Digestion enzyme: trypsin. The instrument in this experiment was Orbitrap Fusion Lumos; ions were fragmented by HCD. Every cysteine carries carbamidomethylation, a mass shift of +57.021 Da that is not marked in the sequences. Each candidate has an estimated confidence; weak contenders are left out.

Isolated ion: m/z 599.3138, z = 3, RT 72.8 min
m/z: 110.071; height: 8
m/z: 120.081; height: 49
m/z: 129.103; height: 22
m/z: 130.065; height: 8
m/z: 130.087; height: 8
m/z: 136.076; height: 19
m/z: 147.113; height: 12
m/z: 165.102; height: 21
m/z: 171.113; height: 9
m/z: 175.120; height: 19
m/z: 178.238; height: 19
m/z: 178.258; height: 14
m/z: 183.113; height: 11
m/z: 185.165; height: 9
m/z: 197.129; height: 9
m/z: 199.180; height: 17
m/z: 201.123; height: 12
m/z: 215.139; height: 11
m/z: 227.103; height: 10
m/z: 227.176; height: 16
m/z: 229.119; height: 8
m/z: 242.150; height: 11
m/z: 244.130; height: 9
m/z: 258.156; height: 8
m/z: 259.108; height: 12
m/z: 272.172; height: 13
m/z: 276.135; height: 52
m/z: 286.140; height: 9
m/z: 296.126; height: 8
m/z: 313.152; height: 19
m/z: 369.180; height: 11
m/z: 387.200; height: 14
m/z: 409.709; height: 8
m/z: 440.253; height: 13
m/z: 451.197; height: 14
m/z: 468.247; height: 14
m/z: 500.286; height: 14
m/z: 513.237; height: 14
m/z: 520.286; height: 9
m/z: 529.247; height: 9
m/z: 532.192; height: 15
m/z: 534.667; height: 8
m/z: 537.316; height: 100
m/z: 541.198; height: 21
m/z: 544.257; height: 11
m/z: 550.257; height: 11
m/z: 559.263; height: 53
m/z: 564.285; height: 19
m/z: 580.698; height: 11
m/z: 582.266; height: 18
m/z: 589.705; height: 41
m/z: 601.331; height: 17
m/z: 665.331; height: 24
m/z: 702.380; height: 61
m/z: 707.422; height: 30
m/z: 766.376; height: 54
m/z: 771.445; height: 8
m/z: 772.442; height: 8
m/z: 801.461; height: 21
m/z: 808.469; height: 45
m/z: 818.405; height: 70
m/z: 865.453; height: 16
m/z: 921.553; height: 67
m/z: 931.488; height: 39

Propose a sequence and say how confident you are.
{"LGFKDEQIVTTLEM(+15.99)R": 0.99}

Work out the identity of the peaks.
immonium F (120.081), b2 (171.113), y1 (175.120), y2-CH4SO (258.156), y3-CH4SO (387.200), b7(2+) (409.709), y3 (451.197), y4-CH4SO (500.286), y4 (564.285), y5-CH4SO (601.331), y5 (665.331), y6-CH4SO (702.380), y6 (766.376), b7 (818.405), y7 (865.453), b8 (931.488)

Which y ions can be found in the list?
y1, y3, y4, y5, y6 and y7.

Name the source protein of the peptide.
Oxidoreductase FAD/NAD(P)-binding protein (Moth_0816, Q2RKA6), residues 225 to 239 (not unique: other genes encoding it, 1).